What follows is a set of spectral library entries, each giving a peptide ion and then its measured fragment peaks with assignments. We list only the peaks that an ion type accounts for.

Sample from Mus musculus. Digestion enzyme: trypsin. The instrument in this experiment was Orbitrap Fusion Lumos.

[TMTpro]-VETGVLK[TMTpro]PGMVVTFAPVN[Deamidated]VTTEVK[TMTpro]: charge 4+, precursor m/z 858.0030
```
(120.080, 0.070) [imm. F]
(155.081, 0.043) [int. PG]
(169.133, 0.109) [int. PV-CO]
(185.091, 0.031) [int. TT-H2O]
(197.128, 0.049) [int. PV]
(203.102, 0.021) [int. TT]
(286.121, 0.047) [int. PGM]
(305.213, 0.119) [intact tag]
(312.155, 0.091) [int. PVN[Deamidated]]
(385.189, 0.049) [int. PGMV]
(404.281, 0.088) [b1+]
(411.223, 0.046) [int. PVN[Deamidated]V]
(451.319, 0.324) [y1+]
(484.257, 0.026) [int. PGMVV]
(533.325, 0.033) [b2+]
(546.393, 0.024) [int. LK[TMTpro]]
(550.387, 0.187) [y2+]
(634.371, 0.032) [b3+]
(661.419, 0.031) [y3-H2O+]
(679.430, 0.086) [y3+]
(691.393, 0.109) [b4+]
(762.465, 0.043) [y4-H2O+]
(780.478, 0.090) [y4+]
(790.462, 0.139) [b5+]
(881.525, 0.216) [y5+]
(903.546, 0.082) [b6+]
(980.594, 0.027) [y6+]
(1034.112, 0.026) [b14++]
(1095.619, 0.095) [y7+]
(1291.740, 0.114) [y9+]
(1307.853, 0.068) [a7+]
(1335.847, 1.000) [b7+]
(1489.921, 0.079) [b9+]
(1592.968, 0.057) [a10+]
(1620.962, 0.209) [b10+]
(1692.033, 0.050) [a11+]
(1720.029, 0.219) [b11+]
(1819.099, 0.173) [b12+]
(1902.136, 0.165) [b13-H2O+]
(1920.145, 0.124) [b13+]
(2049.208, 0.036) [b14-H2O+]
(2138.252, 0.080) [b15+]
```
Match confidence: 0.99